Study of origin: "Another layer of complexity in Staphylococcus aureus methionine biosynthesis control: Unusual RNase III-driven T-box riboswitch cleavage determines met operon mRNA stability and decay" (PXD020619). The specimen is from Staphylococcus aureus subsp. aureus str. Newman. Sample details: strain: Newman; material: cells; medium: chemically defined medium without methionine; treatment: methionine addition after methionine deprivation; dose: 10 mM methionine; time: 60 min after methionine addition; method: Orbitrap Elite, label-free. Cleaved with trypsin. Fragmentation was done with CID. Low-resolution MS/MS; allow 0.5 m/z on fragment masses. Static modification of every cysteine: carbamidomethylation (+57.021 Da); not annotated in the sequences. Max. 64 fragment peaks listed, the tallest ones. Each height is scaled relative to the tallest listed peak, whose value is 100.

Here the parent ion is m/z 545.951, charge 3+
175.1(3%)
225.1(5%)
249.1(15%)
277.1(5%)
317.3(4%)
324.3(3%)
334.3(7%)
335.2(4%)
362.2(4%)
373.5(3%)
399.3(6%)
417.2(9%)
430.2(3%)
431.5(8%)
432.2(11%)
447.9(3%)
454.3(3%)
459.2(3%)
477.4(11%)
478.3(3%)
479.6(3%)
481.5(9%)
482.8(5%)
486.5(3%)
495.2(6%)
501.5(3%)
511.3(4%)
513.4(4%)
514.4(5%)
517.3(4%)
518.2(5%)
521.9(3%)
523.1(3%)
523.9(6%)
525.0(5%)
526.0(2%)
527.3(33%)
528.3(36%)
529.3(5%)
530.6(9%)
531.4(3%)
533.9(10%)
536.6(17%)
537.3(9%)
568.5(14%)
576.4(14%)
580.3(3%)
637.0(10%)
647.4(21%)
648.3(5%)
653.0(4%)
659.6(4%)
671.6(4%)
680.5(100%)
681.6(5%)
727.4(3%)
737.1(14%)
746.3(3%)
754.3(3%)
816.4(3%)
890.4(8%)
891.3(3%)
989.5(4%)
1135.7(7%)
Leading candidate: YLSHPEYVAVDSKK
Chance of being right: 0.99
Next best: none
Mods: none
Elemental formula: C75H114N18O23
Theoretical neutral mass: 1634.8304 Da
Bonds covered: 10 of 13
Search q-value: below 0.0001
Organism: Staphylococcus aureus
Order taken from the database: P5-E6, S12-K14
Annotation: 362.2 = y3+; 477.4 = y4+; 576.4 = y5+; 647.4 = y6+; 324.3 = y6++; 1135.7 = y10+; 568.5 = y10++; 637.0 = y11++; 680.5 = y12++; 737.1 = y13++; 277.1 = b2+; 727.4 = b6+; 890.4 = b7+; 989.5 = b8+; 495.2 = b8++; 530.6 = b9++; 249.1 = a2+; 478.3 = y4+ isotope; 648.3 = y6+ isotope; 891.3 = b7+ isotope